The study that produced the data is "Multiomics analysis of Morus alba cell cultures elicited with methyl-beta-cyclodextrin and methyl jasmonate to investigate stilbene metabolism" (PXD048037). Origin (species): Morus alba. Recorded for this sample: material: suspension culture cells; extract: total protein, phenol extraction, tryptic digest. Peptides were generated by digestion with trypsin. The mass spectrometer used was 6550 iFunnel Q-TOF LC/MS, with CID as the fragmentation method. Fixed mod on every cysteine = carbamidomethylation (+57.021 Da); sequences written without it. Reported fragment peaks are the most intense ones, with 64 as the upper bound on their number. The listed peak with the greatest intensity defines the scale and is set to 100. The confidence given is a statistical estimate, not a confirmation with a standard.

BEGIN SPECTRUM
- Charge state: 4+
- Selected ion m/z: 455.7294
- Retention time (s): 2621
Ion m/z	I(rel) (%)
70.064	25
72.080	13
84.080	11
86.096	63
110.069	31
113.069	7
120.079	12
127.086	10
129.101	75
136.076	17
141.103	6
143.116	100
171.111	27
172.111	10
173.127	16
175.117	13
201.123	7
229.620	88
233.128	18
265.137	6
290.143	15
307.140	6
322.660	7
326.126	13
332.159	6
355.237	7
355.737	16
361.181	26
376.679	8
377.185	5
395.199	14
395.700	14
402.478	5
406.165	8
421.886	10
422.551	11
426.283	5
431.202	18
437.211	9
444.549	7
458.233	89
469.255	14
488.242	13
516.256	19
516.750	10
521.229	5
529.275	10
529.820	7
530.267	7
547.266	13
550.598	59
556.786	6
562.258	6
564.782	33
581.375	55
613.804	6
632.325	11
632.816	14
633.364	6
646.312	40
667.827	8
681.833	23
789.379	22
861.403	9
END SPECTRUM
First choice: GLGMHIVAHDPYAPADR
Certainty: 0.75
Other possibilities: GLGMHVIAHDPYAPADR (prob. 0.15)
More than one peptide fits the precursor and some of the fragments.
Measured neutral mass: 1818.888 Da
Peak assignments, taking the likeliest candidate: 143.116 a2; 458.233 y4; 229.620 y4 2+; 86.096 L/I immonium; 550.598 y15 3+; 646.312 b12 2+; 564.782 b11 2+; 110.069 H immonium; 171.111 b2; 361.181 y3; 70.064 P immonium; 681.833 b13 2+; 789.379 y7; 516.256 b10 2+; 136.076 Y immonium; 290.143 y2; 395.700 y7 2+ 13C; 395.199 y7 2+; 72.080 V immonium; 326.126 internal-GMH; 175.117 y1; 529.275 y5; 332.159 internal-PYA; 265.137 y5 2+; 521.229 y9 2+